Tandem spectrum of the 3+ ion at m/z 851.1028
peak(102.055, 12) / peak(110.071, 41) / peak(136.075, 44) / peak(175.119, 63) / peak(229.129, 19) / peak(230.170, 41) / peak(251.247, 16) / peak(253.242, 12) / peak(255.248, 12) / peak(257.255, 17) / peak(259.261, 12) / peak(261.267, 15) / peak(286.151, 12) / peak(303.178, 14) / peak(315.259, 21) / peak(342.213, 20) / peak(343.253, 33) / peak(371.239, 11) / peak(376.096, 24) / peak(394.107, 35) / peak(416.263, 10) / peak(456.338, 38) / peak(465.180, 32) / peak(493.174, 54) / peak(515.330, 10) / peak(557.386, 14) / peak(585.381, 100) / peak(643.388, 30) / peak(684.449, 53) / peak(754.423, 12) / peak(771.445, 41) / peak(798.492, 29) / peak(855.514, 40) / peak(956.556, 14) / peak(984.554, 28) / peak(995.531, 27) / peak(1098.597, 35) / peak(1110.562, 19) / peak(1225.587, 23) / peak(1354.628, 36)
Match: [+229.1629]-IIEVNGENVEDDSHQQVIQR (prob. 99%)
Formula: C104[13C]4H176N31[15N]O39 | Error: -0.4 ppm | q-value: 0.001 | Protein match: Na(+)/H(+) exchange regulatory cofactor NHE-RF1 (MGAL_10B090183, A0A8B6EU84) | Stretches of unproven order: S13-H14
Assignments:
175.119	y1
303.178	y2
416.263	y3
515.330	y4
643.388	y5
771.445	y6
995.531	y8
1110.562	y9
1225.587	y10
1354.628	y11
343.253	b1
456.338	b2
585.381	b3
684.449	b4
798.492	b5
855.514	b6
984.554	b7
1098.597	b8
286.151	y2-NH3
754.423	y6-NH3
315.259	a1
557.386	a3
956.556	a7
102.055	imm. E
110.071	imm. H
230.170	intact tag

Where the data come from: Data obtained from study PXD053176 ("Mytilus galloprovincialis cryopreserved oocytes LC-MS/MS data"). Source organism: Mytilus galloprovincialis. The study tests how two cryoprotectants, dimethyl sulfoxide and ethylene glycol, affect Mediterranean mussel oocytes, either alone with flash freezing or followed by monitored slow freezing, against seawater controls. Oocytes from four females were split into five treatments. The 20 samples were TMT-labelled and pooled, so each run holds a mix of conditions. Recorded for this sample: material: oocytes; multiplexed conditions: seawater control, DMSO 1.5 M, ethylene glycol 1.5 M, each cryoprotectant with flash freezing or monitored slow freezing; fraction: 1. Peptides were produced with trypsin as the protease. Which instrument? LTQ Orbitrap Elite.